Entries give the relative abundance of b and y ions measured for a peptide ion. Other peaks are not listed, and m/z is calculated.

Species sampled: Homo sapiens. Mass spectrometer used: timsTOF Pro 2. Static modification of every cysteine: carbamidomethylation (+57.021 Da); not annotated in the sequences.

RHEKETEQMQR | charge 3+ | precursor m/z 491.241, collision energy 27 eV
340.677 : 1000 <b5^2+>
423.210 : 973 <b3>
551.305 : 562 <b4>
562.277 : 137 <y4>
691.319 : 151 <y5>
792.367 : 425 <y6>

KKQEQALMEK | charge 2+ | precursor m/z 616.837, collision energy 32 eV
276.155 : 371 <y2>
407.196 : 1000 <y3>
520.280 : 357 <y4>
591.317 : 1000 <y5>
713.394 : 314 <b6>
719.376 : 886 <y6>
826.478 : 529 <b7>
848.418 : 700 <y7>
957.519 : 857 <b8>
976.477 : 186 <y8>
1086.561 : 329 <b9>
1104.572 : 743 <y9>

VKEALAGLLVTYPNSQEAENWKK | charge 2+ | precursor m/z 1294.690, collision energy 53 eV
275.208 : 268 <y2>
541.334 : 1000 <b5>
669.393 : 317 <b7>
782.477 : 585 <b8>
994.630 : 268 <b10>
1330.639 : 146 <y11>
1693.818 : 427 <y14>